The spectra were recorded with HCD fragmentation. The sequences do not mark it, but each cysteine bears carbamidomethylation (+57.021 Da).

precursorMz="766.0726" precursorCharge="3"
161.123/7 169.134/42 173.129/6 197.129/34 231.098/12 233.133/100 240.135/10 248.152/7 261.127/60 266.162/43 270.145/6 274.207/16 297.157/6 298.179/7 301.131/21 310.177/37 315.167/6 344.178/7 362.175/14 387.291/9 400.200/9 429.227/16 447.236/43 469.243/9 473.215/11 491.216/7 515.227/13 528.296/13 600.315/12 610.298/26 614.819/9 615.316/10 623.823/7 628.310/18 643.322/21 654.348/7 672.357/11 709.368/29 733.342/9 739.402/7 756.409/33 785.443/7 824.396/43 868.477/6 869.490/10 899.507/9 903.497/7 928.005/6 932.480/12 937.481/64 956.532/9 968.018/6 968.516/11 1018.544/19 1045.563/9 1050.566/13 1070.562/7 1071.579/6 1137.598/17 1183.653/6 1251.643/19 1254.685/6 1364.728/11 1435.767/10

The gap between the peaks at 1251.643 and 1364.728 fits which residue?
With a residue mass of 113.084, leucine or isoleucine (L/I) matches the gap of 113.085.

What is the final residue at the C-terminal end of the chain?
Tyrosine (Y).

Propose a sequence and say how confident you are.
M(ox)LTELEKALNSIIDVYHKY, 99%

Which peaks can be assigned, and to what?
233.133 [a(2)+] | 937.481 [y(7)+] | 261.127 [b(2)+] | 824.396 [y(6)+] | 447.236 [y(3)+] | 266.162 [int. HK] | 310.177 [y(2)+] | 197.129 [b(2)-CH4SO+] | 709.368 [y(5)+] | 610.298 [y(4)+] | 301.131 [int. YH] | 1251.643 [y(10)+] | 1018.544 [y(17)++] | 1137.598 [y(9)+] | 429.227 [y(3)-H2O+] | 362.175 [b(3)+] | 1050.566 [y(8)+] | 515.227 [int. DVYH] | 528.296 [int. VYHK] | 932.480 [b(8)+] | 231.098 [int. TE] | 1364.728 [y(11)+] | 968.516 [y(16)++ isotope] | 1435.767 [y(12)+] | 615.316 [b(11)-NH3++] | 733.342 [b(6)+] | 400.200 [int. VYH] | 1045.563 [b(9)+] | 469.243 [y(7)++] | 614.819 [b(11)-H2O++] | 491.216 [b(4)+] | 903.497 [y(15)++] | 623.823 [b(11)++] | 298.179 [b(3)-CH4SO+] | 868.477 [b(8)-CH4SO+] | 315.167 [int. LNS] | 968.018 [y(16)++] | 297.157 [int. LNS-H2O]

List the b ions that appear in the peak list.
b2, b3, b4, b6, b8, b9 and b11.

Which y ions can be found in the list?
y2, y3, y4, y5, y6, y7, y8, y9, y10, y11, y12, y15, y16 and y17.